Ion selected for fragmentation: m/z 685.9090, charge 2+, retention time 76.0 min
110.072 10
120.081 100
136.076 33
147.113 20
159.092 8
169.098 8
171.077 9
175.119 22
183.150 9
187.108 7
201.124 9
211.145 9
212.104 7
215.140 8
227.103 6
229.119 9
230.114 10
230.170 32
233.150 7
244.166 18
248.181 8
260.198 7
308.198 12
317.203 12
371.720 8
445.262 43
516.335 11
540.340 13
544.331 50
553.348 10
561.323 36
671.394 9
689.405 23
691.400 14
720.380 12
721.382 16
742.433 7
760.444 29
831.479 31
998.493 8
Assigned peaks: [(233.150, "y2+"), (540.340, "y5+"), (317.203, "b1+"), (689.405, "b5+"), (760.444, "b6+"), (831.479, "b7+"), (215.140, "y2-H2O+"), (671.394, "b5-H2O+"), (742.433, "b6-H2O+"), (230.170, "cleaved tag")]
Assignment: [TMT6plex]-SITGTAAPPLTL, 85%; something else, 15%
Mods: a TMT 6/10/11-plex tag on the N-terminus; Chemical formula: C59[13C]4H108N13[15N]O19; Monoisotopic mass: 1369.8020 Da; Share of listed intensity explained: 25%; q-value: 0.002; From protein: ATPase family AAA domain-containing protein 3A homolog (bor, Q9VEX6); Protein's organism: Drosophila melanogaster; Observed mass: 1369.803 Da; Order not shown by the fragments: I2-T5, P8-L10, T11-L12

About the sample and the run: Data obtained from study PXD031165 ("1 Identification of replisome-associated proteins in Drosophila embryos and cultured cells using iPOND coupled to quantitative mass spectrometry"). Species sampled: Drosophila melanogaster. Recorded for this sample: extract: iPOND streptavidin pull-down of EdU-labelled nascent chromatin; multiplexed conditions: EdU pulse and thymidine chase replicates. Protein digestion was performed with trypsin. The data were collected using HCD fragmentation.